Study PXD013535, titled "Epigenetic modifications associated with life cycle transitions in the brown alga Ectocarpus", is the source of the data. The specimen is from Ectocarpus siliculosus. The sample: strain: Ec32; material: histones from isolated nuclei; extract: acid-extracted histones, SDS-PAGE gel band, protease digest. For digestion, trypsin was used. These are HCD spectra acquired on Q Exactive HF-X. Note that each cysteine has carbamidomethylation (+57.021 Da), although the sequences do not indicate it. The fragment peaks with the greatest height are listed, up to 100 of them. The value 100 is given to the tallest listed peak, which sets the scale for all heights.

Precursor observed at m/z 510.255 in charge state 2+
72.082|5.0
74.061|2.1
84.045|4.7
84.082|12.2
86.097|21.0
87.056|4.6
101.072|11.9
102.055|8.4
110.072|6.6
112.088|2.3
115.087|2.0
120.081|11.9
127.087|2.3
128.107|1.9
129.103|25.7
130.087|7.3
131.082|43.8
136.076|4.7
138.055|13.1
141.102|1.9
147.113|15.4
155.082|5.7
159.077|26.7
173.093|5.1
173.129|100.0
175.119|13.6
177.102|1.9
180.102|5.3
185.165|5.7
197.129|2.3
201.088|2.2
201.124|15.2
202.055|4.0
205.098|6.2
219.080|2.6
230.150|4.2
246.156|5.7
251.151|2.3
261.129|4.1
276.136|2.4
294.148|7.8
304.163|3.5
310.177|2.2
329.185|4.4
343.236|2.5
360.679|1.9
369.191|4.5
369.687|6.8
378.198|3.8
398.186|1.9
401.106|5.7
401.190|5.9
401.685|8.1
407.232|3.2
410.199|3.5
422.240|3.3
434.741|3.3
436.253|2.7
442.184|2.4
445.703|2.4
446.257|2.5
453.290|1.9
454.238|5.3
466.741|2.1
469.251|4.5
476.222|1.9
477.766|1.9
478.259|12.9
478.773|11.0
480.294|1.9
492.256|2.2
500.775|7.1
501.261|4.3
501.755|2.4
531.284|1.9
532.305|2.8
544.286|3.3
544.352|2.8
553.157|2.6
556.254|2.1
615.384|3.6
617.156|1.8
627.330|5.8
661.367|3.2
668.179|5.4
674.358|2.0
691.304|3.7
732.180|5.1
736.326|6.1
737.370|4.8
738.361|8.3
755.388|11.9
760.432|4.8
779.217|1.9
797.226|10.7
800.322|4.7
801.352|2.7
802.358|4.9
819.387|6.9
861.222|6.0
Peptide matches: {"SIQM[Oxidation]HIM[Oxidation]K": "99%"}
PTMs: oxidation on M4 and oxidation on M7
Elemental formula: C42H74N12O13S2
Calculated monoisotopic mass: 1018.4940 Da
Explained intensity: 46%
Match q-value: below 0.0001
Protein: CS domain-containing protein (Esi_0301_0005, D8LKN6)
Position in protein: 72-79
Order not shown by the fragments: none
Fragment ions:
ion	m/z
immonium Q-17	84.05
immonium K-17	84.08
immonium L/I	86.10
immonium Q	101.07
immonium H	110.07
y1-18	129.10
y1-17	130.09
y1	147.11
a2	173.13
b2	201.12
y2-64	230.15
y2-18	276.14
y2	294.15
b3	329.19
y3-64	343.24
y6-64^2	378.20
int(M[Oxidation]HI)	398.19
y6-17^2	401.69
y3	407.23
y6^2	410.20
y7-64^2	434.74
y7^2	466.74
b4	476.22
prec-64^2	478.26
y4-64	480.29
y4	544.29
y5-64	627.33
y6-64	755.39
y6-17	802.36
y6	819.39